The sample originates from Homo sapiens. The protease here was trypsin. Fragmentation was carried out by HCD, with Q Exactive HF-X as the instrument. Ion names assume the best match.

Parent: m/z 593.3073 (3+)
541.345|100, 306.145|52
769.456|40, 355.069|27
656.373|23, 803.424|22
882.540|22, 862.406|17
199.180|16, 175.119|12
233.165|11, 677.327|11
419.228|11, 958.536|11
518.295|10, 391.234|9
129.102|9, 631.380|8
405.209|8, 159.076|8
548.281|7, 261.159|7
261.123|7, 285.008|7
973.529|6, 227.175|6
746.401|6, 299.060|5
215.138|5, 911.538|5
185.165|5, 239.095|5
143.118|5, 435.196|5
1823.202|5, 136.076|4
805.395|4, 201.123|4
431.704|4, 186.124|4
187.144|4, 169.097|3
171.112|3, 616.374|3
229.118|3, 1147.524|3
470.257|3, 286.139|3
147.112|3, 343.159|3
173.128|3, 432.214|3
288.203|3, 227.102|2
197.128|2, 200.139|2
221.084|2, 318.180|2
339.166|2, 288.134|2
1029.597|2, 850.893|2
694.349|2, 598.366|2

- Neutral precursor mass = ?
  First m/z − 1.00728, then × 3: 1776.900 Da.

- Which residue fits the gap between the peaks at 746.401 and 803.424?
  Subtraction gives 57.023, which matches the residue mass of glycine (G) (57.021).

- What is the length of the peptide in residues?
  Length: 15 residues.

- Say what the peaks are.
  y1 +R	175.119
y3 +TE	405.209
y4 +L	518.295
y5 +L	631.380
y6 +D	746.401
y7 +G	803.424
y9 +GL	973.529
b3 +RYD	435.196
b4 +L	548.281
b5 +E	677.327
b5++	339.166
b6 +Q	805.395
b7 +G	862.406
b7++	431.704
b10 +LGD	1147.524
int LGD	286.139
int GLGD	343.159
imm. Y	136.076

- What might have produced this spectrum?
  RYDLEQGLGDLLTER (99%)

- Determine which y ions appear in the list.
  y1, y3, y4, y5, y6, y7 and y9.

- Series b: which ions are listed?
  b3, b4, b5, b6, b7 and b10.

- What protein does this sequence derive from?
  E3 ubiquitin-protein ligase BRE1A (RNF20, Q5VTR2), residues 110 to 124.